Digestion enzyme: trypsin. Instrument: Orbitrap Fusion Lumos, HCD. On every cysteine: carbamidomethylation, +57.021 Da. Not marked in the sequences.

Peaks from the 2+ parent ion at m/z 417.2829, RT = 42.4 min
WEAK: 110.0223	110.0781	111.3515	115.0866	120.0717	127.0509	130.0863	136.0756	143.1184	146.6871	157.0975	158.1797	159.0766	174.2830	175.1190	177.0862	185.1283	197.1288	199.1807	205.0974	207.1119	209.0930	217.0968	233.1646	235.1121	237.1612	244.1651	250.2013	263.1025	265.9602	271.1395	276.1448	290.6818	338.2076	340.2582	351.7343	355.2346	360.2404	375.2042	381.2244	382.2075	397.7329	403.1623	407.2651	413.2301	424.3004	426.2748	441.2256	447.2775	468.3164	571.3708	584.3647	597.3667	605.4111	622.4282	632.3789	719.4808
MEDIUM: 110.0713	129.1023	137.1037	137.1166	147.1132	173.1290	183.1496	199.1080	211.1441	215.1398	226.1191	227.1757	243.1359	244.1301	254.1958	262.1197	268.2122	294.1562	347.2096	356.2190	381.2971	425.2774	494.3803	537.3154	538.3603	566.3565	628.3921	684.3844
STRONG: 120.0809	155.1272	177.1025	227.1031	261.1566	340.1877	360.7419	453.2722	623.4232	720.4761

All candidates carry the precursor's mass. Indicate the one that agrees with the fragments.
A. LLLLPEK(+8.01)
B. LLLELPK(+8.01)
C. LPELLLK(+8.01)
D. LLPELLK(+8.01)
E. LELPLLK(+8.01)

Select C (LPELLLK(+8.01)). The b and y ions that match come to 6 for A, 5 for B, 11 for C, 8 for D and 9 for E.

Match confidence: confident, 99%
Fragment matches: 155.1272 -> y1; 268.2122 -> y2; 381.2971 -> y3; 494.3803 -> y4; 623.4232 -> y5; 720.4761 -> y6; 360.7419 -> y6++; 211.1441 -> b2; 340.1877 -> b3; 453.2722 -> b4; 566.3565 -> b5; 137.1166 -> y1-H2O; 250.2013 -> y2-H2O; 605.4111 -> y5-H2O; 351.7343 -> y6-H2O++; 183.1496 -> a2; 425.2774 -> a4; 538.3603 -> a5; 199.1080 -> int(PE-CO); 199.1807 -> int(LL-CO); 209.0930 -> int(PE-H2O); 215.1398 -> int(EL-CO); 227.1031 -> int(PE); 227.1757 -> int(LL); 243.1359 -> int(EL); 338.2076 -> int(ELL-H2O); 340.2582 -> int(LLL); 356.2190 -> int(ELL)